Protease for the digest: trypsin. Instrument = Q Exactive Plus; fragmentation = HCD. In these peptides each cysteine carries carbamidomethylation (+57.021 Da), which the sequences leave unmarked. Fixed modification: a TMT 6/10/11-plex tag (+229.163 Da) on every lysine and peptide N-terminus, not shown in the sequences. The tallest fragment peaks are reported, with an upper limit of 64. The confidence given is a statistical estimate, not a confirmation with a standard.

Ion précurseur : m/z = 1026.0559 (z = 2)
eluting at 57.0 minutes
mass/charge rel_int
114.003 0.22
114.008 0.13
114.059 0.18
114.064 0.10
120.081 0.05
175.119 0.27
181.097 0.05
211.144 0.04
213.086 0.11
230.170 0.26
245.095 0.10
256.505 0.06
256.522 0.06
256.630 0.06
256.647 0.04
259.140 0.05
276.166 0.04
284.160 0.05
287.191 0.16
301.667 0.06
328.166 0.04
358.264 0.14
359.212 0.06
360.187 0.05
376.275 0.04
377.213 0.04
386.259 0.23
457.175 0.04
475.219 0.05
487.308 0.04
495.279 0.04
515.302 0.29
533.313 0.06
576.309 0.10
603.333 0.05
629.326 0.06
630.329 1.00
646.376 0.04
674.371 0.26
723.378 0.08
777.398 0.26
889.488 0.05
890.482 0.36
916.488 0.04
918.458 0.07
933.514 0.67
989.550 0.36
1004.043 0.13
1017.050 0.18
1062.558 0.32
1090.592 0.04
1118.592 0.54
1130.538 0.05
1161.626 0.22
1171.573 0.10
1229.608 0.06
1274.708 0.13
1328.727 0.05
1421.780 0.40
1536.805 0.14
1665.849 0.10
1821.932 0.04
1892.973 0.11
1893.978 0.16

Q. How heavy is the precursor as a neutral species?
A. Mass (neutral) 2050.097 Da, computed as (m/z − 1.00728) × 2.

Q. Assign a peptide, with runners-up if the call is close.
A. {"GVEDFLVEPLFGAATTR": 0.99}

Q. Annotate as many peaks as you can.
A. immonium F 120.081, y1 175.119, internal PL 211.144, cleaved tag 230.170, y2-NH3 259.140, y2 276.166, b1 287.191, a2 358.264, y3-NH3 360.187, y3 377.213, b2 386.259, a3 487.308, b3 515.302, y6 576.309, b4 630.329, y7 723.378, b5 777.398, b6 890.482, y9-NH3 916.488, y9 933.514, b7 989.550, prec-H2O++ 1017.050, y10 1062.558, a8 1090.592, b8 1118.592, y11 1161.626, y12 1274.708, b10 1328.727, y13 1421.780, y14 1536.805, y15 1665.849

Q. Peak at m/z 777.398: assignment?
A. The peak at m/z 777.398 is b5: the first 5 residues (GVEDF), charge 1+.

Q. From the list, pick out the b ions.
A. b1, b2, b3, b4, b5, b6, b7, b8 and b10.